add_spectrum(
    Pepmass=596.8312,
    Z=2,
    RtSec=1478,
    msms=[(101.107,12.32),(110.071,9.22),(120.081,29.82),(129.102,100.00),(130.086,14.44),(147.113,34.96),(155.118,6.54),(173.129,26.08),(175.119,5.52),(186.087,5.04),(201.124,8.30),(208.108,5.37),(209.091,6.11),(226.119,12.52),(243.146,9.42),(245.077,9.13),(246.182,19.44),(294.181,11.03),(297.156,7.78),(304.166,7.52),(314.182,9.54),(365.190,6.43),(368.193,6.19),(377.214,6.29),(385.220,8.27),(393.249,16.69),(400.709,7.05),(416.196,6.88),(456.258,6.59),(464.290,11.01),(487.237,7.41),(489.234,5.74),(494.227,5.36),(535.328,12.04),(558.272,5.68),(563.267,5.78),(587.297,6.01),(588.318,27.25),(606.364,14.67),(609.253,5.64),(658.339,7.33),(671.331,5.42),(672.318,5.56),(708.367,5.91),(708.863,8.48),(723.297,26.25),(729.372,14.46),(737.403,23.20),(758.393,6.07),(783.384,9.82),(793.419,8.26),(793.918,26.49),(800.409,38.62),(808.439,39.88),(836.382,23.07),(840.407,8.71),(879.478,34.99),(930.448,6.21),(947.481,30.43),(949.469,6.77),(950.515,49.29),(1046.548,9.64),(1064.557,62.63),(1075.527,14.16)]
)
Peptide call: KNAAAMAAAFVK
Est. probability: 99%
Modifications: none
Calculated mass: 1191.6434 Da
Precursor error: +3.7 ppm
Measured neutral mass: 1191.648 Da
Order not shown by the fragments: none
Fragment ions: 101.107 [a1], 120.081 [imm. F], 129.102 [y1-H2O], 130.086 [y1-NH3], 147.113 [y1], 186.087 [int(NA)], 226.119 [b2-NH3], 243.146 [b2], 246.182 [y2], 297.156 [b3-NH3], 314.182 [b3], 365.190 [b8²⁺], 368.193 [b4-NH3], 385.220 [b4], 393.249 [y3], 400.709 [b9²⁺], 456.258 [b5], 464.290 [y4], 535.328 [y5], 587.297 [b6], 588.318 [prec-NH3²⁺], 606.364 [y6], 658.339 [b7], 729.372 [b8], 737.403 [y7], 783.384 [b9-NH3], 800.409 [b9], 808.439 [y8], 879.478 [y9], 930.448 [b10-NH3], 947.481 [b10], 950.515 [y10], 1046.548 [b11], 1064.557 [y11]
Likely interfering peptide: EDILNDTMDK, 2+, precursor 597.27. Ions: 245.077 [b2], 494.227 [y4], 609.253 [y5], 723.297 [y6], 836.382 [y7], 949.469 [y8]

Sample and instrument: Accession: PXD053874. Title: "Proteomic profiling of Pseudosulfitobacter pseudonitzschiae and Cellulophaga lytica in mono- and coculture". Species listed for the study: Cellulophaga lytica and Pseudosulfitobacter pseudonitzschiae. Recorded for this sample: material: cells from agar colonies; medium: RMAR agar (1.2% agar). Protein cleavage by trypsin. MS2 spectra: HCD, acquired on Orbitrap Exploris 480.